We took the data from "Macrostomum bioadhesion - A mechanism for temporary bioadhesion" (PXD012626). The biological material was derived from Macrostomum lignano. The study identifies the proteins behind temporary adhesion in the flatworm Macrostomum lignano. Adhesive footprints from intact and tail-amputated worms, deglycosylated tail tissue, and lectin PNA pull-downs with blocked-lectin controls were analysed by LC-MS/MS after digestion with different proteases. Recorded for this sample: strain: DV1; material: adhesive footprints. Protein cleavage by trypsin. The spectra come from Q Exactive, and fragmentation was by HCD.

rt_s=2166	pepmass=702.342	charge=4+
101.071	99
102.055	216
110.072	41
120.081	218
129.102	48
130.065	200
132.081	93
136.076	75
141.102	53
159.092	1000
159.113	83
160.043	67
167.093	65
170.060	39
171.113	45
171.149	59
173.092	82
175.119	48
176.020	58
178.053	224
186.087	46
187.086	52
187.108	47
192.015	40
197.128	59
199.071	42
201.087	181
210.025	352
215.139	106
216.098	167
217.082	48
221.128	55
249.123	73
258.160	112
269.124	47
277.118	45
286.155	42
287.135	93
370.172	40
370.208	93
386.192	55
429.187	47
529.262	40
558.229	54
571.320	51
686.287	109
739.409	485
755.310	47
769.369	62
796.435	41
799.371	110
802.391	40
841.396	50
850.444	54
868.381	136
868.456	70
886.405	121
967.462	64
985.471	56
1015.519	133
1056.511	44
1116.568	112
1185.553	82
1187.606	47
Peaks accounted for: {"120.08": "immonium F", "102.06": "immonium E", "886.41": "b7+", "799.37": "b6+", "686.29": "b5+", "101.07": "immonium Q", "136.08": "immonium Y", "967.46": "b8-H2O+", "985.47": "b8+", "558.23": "b4+", "571.32": "y5-CH4SO+", "129.10": "y1-H2O+", "429.19": "b3+", "110.07": "immonium H"}
First choice: AYH[Carbamidomethyl]EQLSVPEITNATFEPSNQM[Oxidation]VK
Estimated confidence: 0.20
Also possible: [Carbamidomethyl]-AYHEQLSVPEITNATFEPSNQM[Oxidation]VK (prob. 0.15)